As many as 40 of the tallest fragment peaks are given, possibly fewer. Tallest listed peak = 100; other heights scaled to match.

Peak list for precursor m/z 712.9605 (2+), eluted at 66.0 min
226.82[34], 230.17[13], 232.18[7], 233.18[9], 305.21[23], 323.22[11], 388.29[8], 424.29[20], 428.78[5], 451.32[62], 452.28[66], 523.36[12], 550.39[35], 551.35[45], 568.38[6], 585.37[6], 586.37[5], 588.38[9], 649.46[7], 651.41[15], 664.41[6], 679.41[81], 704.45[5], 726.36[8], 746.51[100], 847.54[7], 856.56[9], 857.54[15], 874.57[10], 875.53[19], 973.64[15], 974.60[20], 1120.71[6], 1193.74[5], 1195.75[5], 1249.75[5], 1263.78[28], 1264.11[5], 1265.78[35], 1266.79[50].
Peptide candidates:
  (+304.21)-FVQPVVK(+304.21) | 99%
Modifications: a TMTpro tag on the N-terminus and a TMTpro tag on K7
Molecular formula: C56[13C]14H115N11[15N]4O15
Calculated mass: 1423.9048 Da
Intensity explained: 67%
Measured neutral mass: 1423.906 Da
Termini: one end was not made by the enzyme
Order taken from the database: none
Identified fragments:
305.21: intact tag
424.29: a1+
451.32: y1+
452.28: b1+
523.36: a2+
550.39: y2+
551.35: b2+
649.46: y3+
651.41: a3+
679.41: b3+
704.45: prec-NH3++
746.51: y4+
847.54: a5+
857.54: y5-NH3+
874.57: y5+
875.53: b5+
973.64: y6+
974.60: b6+

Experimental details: The enzyme used for digestion was trypsin. The instrument was Orbitrap Fusion Lumos.